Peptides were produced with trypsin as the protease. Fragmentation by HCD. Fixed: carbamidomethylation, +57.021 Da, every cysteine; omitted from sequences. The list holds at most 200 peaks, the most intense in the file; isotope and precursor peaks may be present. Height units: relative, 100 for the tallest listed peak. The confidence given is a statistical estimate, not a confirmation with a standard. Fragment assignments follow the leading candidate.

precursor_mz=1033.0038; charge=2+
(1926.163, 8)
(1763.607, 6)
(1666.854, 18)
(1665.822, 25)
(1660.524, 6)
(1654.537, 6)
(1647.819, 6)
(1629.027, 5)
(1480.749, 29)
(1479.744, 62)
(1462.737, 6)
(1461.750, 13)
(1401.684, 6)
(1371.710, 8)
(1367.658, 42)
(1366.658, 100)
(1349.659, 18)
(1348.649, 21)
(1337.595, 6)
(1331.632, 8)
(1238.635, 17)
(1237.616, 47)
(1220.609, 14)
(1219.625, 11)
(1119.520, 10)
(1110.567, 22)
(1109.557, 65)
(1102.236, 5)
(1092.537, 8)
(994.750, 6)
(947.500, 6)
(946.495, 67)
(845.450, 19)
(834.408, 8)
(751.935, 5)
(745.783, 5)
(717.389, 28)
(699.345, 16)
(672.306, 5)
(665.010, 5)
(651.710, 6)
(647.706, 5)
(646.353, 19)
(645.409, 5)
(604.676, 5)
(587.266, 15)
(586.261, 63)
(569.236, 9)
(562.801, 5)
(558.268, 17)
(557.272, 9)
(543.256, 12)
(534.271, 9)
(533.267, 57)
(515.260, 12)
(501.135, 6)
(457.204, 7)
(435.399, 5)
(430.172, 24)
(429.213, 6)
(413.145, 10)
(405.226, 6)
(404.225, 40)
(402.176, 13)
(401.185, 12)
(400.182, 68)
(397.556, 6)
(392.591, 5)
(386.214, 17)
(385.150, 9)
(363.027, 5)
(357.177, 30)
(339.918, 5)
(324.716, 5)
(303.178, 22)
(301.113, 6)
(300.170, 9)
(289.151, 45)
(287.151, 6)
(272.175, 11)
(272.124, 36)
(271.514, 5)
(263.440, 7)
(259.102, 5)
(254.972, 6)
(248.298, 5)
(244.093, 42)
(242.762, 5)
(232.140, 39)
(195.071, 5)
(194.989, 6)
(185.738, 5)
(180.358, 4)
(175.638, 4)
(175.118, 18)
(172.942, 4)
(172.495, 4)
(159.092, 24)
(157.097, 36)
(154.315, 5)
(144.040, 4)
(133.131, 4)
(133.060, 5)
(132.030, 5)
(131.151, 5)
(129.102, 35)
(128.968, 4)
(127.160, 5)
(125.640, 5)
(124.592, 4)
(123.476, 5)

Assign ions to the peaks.
a1 129.102; b1 157.097; imm W 159.092; y1 175.118; y2 232.140; DQ internal 244.093; b2 272.124; WL-CO internal 272.175; WL internal 300.170; y3 303.178; y4-H2O 386.214; b3 400.182; b3+i 401.185; y4 404.225; y4+i 405.226; WLE internal 429.213; DQW internal 430.172; y5-H2O 515.260; y5 533.267; y5+i 534.271; DQWL internal 543.256; QWLE internal 557.272; a4 558.268; b4-NH3 569.236; b4 586.261; b4+i 587.266; y6 646.353; b5 699.345; y7 717.389; y8 845.450; y9 946.495; y9+i 947.500; y10-NH3 1092.537; y10 1109.557; y10+i 1110.567; b8 1119.520; y11 1237.616; y12-H2O 1348.649; y12-H2O+i 1349.659; y12 1366.658; y12+i 1367.658; y13 1479.744; y13+i 1480.749; y14-H2O 1647.819; y14 1665.822

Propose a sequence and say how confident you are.
(+43.01)-IDQWLEQYTQAIETAGR
Certainty: 0.99
Other candidates: none close